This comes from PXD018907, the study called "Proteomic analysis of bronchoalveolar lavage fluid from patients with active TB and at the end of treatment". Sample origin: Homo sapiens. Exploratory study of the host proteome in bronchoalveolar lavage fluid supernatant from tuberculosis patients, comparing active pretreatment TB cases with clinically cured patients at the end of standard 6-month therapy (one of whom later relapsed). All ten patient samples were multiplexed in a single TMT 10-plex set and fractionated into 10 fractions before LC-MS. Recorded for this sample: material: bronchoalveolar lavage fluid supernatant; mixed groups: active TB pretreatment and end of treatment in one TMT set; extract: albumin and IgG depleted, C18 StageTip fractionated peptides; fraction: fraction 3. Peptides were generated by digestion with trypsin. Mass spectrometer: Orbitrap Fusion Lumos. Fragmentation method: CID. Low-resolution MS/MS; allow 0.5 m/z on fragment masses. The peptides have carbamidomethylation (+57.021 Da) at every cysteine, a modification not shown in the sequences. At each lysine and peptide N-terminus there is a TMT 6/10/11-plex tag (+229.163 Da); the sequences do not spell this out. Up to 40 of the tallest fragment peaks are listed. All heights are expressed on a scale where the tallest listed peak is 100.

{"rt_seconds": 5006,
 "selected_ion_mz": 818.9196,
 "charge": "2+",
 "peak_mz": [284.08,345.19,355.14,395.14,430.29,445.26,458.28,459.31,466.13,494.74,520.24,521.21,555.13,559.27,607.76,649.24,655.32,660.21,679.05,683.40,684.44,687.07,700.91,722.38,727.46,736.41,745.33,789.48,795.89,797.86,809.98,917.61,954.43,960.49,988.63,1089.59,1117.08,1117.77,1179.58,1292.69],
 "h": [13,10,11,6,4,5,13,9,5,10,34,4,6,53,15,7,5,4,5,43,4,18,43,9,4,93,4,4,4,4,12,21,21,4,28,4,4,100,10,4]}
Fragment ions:
| m/z | ion |
|---|---|
| 520.24 | y(4) |
| 649.24 | y(5) +E |
| 954.43 | y(8) +PHA |
| 1179.58 | y(10) +PQ |
| 1292.69 | y(11) +I |
| 345.19 | b(1) +D |
| 458.28 | b(2) +I |
| 683.40 | b(4) +PQ |
| 917.61 | b(6) +PH |
| 988.63 | b(7) +A |
| 494.74 | b(7)++ |
| 1117.77 | b(8) +E |
| 559.27 | b(8)++ |
| 607.76 | b(9)++ +P |
| 700.91 | b(10)++ +W |
| 736.41 | b(11)++ +A |
| 430.29 | a(2) |
| 655.32 | a(4) |
| 960.49 | a(7) |
| 1089.59 | a(8) |
| 809.98 | precursor-H2O++ |
| 521.21 | y(4) isotope |
| 684.44 | b(4) isotope |
Peptide matches: {"DIPQPHAEPWAF": "99%"}
Theoretical neutral mass: 1635.8248 Da; Error: -0.1 ppm; Backbone bonds with an ion: 9 of 11; Protein match: Sex hormone-binding globulin (SHBG, P04278); Taxon: Homo sapiens; Peptide ends: one end was not made by the enzyme